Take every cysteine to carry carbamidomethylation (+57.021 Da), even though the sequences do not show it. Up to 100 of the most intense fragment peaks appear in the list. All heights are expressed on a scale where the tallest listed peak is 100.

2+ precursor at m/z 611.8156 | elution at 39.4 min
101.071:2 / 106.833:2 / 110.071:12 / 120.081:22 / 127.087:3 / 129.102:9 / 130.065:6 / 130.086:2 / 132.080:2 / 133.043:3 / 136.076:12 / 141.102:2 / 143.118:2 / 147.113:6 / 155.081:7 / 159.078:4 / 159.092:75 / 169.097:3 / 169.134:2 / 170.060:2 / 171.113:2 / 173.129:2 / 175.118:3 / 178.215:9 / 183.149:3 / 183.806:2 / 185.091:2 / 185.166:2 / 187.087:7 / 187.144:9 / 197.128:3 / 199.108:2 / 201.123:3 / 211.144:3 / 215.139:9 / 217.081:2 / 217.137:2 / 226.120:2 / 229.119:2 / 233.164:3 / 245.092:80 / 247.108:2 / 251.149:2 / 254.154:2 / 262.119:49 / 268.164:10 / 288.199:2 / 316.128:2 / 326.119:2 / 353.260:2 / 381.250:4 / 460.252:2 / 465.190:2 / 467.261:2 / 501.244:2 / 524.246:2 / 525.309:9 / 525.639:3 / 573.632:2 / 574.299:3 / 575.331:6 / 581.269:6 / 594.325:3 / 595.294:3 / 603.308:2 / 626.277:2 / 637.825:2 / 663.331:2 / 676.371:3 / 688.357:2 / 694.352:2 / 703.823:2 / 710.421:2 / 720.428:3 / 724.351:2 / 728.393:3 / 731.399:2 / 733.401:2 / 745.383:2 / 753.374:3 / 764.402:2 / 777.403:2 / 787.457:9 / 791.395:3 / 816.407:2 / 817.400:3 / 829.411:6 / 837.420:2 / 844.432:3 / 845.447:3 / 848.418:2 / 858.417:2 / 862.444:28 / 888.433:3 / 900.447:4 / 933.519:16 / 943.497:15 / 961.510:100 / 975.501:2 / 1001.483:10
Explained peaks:
* 262.12 = y2 +WG
* 155.08 = b2 +GP
* 268.16 = b3 +L
* 381.25 = b4 +L
* 575.33 = b6 +GH
* 676.37 = b7 +T
* 791.40 = b8 +D
* 862.44 = b9 +A
* 961.51 = b10 +V
* 574.30 = b11(2+) +W
* 844.43 = b9-18
* 943.50 = b10-18
* 127.09 = a2
* 353.26 = a4
* 933.52 = a10
* 603.31 = precursor-17(2+)
* 143.12 = internal LG-28
* 171.11 = internal LG
* 183.15 = internal PL-28
* 211.14 = internal PL
* 217.08 = internal TD
* 110.07 = immonium H
* 159.09 = immonium W
* 845.45 = b9-18 isotope
What it could be:
  GPLLGHTDAVWG: 99%
Molecular formula: C56H83N15O16 | Theoretical neutral mass: 1221.6142 Da | Precursor mass error: +2.0 ppm | Cleavages seen: 9 of 11 | Precursor neutral mass: 1221.617 Da | Cleavage: one end was not made by the enzyme | Order not fixed by the main ion series: G1-P2, G5-H6

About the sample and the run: The sample: run type: standard; material: synthetic tryptic peptide pool. Fragmentation by HCD; spectra measured on Orbitrap Fusion ETD. Material: synthetic peptides.